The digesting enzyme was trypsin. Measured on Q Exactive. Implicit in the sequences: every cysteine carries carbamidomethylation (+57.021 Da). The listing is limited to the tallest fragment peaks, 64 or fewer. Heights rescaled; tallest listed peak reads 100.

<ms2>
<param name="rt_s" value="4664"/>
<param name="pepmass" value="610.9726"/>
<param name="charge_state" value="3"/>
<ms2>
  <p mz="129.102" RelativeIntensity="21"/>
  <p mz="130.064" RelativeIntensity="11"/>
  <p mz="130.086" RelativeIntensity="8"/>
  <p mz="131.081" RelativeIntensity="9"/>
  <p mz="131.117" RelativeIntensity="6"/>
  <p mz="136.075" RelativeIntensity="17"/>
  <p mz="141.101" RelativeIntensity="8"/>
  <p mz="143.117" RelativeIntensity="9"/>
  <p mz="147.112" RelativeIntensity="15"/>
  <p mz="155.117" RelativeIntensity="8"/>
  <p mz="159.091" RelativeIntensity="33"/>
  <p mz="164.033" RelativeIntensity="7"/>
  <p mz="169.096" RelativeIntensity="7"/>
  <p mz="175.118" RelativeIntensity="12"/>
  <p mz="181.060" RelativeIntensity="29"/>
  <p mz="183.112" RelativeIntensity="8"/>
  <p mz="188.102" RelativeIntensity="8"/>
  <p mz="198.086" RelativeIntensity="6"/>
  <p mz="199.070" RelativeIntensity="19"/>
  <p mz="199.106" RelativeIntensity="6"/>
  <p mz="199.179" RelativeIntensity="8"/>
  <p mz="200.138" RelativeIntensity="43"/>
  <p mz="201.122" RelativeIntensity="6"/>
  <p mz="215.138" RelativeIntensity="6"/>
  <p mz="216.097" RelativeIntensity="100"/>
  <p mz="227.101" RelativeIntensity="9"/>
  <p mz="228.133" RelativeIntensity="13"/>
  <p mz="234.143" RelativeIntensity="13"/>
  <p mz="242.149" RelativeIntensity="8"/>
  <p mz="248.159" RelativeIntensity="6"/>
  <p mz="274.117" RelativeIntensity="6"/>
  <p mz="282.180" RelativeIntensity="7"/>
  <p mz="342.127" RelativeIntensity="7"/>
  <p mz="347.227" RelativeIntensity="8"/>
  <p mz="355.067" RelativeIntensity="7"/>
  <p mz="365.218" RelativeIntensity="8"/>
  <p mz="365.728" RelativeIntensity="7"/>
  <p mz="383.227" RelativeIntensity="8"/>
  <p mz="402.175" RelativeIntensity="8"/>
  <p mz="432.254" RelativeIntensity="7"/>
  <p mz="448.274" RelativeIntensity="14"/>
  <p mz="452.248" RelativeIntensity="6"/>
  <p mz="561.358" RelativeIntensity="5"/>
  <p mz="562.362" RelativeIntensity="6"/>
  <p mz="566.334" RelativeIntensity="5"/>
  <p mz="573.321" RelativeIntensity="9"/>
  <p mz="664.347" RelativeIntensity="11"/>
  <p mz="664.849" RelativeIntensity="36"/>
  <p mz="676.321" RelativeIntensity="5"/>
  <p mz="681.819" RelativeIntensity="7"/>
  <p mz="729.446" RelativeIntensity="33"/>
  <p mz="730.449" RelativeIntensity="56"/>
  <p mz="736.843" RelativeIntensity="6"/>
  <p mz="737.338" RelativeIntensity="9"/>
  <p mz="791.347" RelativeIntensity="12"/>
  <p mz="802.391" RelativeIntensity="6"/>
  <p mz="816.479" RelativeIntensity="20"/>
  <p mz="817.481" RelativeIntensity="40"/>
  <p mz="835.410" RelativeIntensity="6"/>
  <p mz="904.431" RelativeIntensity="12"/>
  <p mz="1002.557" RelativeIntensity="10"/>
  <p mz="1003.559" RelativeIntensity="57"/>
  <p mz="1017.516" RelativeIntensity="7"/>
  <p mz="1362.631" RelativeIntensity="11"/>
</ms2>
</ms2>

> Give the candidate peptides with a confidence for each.
NILQSEELLDEDKER
Match confidence: 0.99
Could also be: none

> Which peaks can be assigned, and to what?
- y1, 175.12
- a2, 200.14
- b2, 228.13
- y3, 432.25
- b4-NH3, 452.25
- y5, 676.32
- y11²⁺, 681.82
- y12-H2O²⁺, 736.84
- y12-NH3²⁺, 737.34
- y6, 791.35
- y13²⁺, 802.39
- y7, 904.43
- y8, 1017.52
- y11, 1362.63

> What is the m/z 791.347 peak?
You are looking at y6 at m/z 791.347, which corresponds to the last 6 residues (DEDKER), charge 1+.

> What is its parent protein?
Envoplakin-like (LOC115575925, A0A671U1Y1), residues 35 to 49.

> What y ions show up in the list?
y1, y3, y5, y6, y7, y8, y11 and y13.

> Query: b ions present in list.
b2.